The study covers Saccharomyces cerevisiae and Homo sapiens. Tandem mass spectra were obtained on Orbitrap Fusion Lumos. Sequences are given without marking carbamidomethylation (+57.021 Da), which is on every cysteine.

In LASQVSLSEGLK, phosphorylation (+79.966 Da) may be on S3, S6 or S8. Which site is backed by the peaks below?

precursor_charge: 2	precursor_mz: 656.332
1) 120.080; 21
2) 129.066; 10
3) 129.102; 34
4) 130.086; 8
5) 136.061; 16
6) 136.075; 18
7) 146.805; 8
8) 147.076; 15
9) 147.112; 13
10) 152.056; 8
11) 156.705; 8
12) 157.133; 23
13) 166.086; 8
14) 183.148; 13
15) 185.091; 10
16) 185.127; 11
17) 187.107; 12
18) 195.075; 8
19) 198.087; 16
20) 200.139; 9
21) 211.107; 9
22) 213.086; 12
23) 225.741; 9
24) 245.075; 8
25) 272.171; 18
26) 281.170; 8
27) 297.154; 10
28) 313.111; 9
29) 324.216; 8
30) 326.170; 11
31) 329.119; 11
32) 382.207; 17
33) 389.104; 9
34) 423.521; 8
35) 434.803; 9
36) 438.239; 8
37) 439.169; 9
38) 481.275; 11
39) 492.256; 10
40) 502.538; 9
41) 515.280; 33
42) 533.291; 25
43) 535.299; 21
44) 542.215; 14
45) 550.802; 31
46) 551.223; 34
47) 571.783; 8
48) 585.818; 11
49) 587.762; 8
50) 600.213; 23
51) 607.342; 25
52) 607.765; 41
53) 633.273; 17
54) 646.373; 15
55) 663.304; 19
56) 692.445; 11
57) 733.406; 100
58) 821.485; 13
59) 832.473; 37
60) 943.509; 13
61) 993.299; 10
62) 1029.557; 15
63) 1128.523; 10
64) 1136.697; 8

The answer is S3, corresponding to LAS[+79.9663]QVSLSEGLK. S3 fits y7 at 733.406 and y8 at 832.473; the alternative, S6, fails to. Fits S3, not S8: y5 at 533.291, y7 at 733.406 and y8 at 832.473.

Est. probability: 0.99
Peaks accounted for:
147.112  y1
533.291  y5
646.373  y6
733.406  y7
832.473  y8
185.127  b2
129.102  y1-H2O
130.086  y1-NH3
515.280  y5-H2O
943.509  y9-NH3
1029.557  y10-H3PO4
550.802  y11-H3PO4^2
382.207  b4-H3PO4
481.275  b5-H3PO4
157.133  a2
607.342  prec-H3PO4^2